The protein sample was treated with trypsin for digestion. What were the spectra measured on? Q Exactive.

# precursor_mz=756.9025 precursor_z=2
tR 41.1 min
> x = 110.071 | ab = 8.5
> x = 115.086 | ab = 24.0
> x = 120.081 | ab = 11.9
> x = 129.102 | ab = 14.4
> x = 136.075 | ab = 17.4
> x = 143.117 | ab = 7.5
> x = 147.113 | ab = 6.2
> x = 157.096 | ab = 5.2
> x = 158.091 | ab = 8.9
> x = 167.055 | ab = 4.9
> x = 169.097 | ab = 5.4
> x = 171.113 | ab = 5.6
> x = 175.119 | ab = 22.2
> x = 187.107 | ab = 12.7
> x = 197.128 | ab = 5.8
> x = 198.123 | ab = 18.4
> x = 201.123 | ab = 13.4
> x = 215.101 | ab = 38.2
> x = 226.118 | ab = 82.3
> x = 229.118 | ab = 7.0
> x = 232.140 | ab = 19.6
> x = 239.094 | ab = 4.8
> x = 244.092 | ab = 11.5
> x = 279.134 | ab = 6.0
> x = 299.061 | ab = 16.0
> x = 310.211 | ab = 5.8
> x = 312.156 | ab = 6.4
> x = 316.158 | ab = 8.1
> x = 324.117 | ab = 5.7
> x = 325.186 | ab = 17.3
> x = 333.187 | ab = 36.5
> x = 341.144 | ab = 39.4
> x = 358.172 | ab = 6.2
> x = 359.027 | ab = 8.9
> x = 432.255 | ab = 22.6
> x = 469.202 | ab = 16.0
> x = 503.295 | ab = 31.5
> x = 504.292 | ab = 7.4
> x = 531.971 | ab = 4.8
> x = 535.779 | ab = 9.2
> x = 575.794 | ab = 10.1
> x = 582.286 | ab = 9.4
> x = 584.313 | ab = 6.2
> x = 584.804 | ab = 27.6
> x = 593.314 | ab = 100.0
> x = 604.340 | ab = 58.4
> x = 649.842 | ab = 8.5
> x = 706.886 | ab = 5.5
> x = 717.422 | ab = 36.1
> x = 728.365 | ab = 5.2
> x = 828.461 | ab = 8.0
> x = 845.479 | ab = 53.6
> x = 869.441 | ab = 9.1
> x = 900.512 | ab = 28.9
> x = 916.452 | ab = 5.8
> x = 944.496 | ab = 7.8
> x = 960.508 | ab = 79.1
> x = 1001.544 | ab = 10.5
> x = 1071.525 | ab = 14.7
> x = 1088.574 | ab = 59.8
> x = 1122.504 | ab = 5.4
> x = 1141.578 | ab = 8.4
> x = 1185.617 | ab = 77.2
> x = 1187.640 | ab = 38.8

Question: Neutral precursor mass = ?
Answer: Taking the proton mass 1.00728 off the m/z and then multiplying by 2 gives 1511.790 Da.

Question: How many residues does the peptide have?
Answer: Residues: 14.

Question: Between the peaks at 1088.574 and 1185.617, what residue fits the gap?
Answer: The match is proline (P): gap 97.043, residue mass 97.053.

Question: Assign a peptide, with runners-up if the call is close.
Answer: VDLPQDQLTAVTGR
Estimated probability: 0.99

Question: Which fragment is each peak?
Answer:
ion	m/z
y1	175.119
y2	232.140
y3	333.187
y4	432.255
y5	503.295
y6	604.340
y7	717.422
y8	845.479
y9	960.508
y10	1088.574
y11	1185.617
y11 2+	593.314
b2	215.101
y1-NH3	158.091
y3-NH3	316.158
y8-NH3	828.461
y10-H2O 2+	535.779
y11-H2O 2+	584.313
y11-NH3 2+	584.804
a2	187.107
internal AV-CO	143.117
internal AV	171.113
internal PQ-CO	198.123
internal VT	201.123
internal PQ	226.118
internal DL	229.118
internal QD	244.092
internal PQD	341.144
internal PQDQ	469.202
internal PQDQL	582.286

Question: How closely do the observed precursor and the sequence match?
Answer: -2.6 ppm, based on a calculated m/z of 756.9045.

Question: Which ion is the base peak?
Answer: The peak at m/z 593.314 is y11 2+: the last 11 residues (PQDQLTAVTGR), charge 2+.

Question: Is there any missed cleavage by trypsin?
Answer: The peptide contains none.